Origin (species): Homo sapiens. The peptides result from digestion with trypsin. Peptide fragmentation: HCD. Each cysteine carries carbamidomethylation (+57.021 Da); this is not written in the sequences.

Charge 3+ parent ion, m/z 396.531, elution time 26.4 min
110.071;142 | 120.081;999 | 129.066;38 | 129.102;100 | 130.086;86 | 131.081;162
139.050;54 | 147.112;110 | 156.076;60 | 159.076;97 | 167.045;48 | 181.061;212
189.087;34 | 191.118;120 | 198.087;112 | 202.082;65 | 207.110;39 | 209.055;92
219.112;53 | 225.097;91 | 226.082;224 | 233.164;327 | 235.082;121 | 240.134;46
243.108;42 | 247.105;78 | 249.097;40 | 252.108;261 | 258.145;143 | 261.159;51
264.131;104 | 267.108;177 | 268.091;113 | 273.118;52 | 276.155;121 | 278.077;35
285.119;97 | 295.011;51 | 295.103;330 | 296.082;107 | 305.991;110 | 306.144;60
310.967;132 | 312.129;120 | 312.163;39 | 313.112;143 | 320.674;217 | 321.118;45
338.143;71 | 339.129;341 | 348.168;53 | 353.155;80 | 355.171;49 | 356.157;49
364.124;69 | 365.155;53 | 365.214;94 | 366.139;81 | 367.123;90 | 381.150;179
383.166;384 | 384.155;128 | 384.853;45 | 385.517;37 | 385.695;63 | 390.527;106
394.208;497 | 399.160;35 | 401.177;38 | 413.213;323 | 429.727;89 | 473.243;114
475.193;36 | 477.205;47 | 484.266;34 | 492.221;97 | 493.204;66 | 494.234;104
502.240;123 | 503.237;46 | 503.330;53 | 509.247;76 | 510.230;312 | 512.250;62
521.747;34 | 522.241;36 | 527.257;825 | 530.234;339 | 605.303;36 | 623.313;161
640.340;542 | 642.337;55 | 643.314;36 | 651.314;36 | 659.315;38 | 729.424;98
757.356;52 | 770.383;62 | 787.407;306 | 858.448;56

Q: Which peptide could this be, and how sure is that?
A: QNSAFINHEK [0.99]

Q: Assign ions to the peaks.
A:
* 120.08 = imm F
* 527.26 = y4
* 640.34 = y5
* 394.21 = y6++
* 383.17 = b4-H2O
* 530.23 = b5-H2O
* 233.16 = internal FI-CO
* 413.21 = y3
* 510.23 = y4-NH3
* 787.41 = y6
* 252.11 = internal NH
* 226.08 = b2-NH3
* 320.67 = y5++
* 381.15 = internal NHE
* 267.11 = internal HE
* 131.08 = internal SA-CO
* 623.31 = y5-NH3
* 258.15 = y2-H2O
* 313.11 = b3-NH3
* 110.07 = imm H
* 384.16 = b4-NH3
* 276.16 = y2
* 312.13 = b3-H2O
* 191.12 = internal AF-CO
* 473.24 = y8++
* 147.11 = y1
* 390.53 = precursor-H2O+++
* 264.13 = y4++
* 494.23 = internal INHE
* 129.10 = y1-H2O
* 159.08 = internal SA
* 225.10 = b2-H2O
* 429.73 = y7++
* 130.09 = y1-NH3
* 509.25 = y4-H2O
* 202.08 = internal NS
* 385.70 = y6-NH3++
* 770.38 = y6-NH3
* 306.14 = internal SAF
* 858.45 = y7
* 219.11 = internal AF
* 757.36 = b7-H2O
* 273.12 = internal NSA
* 261.16 = internal FI
* 243.11 = b2
* 249.10 = internal HE-H2O
* 207.11 = y3++
* 312.16 = y5-NH3++
* 401.18 = b4
* 643.31 = b6-H2O
* 521.75 = y9-NH3++

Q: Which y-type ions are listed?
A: y1, y2, y3, y4, y5, y6, y7 and y8.

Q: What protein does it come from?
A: Zinc finger protein 544 (ZNF544, Q6NX49), residues 196 to 205.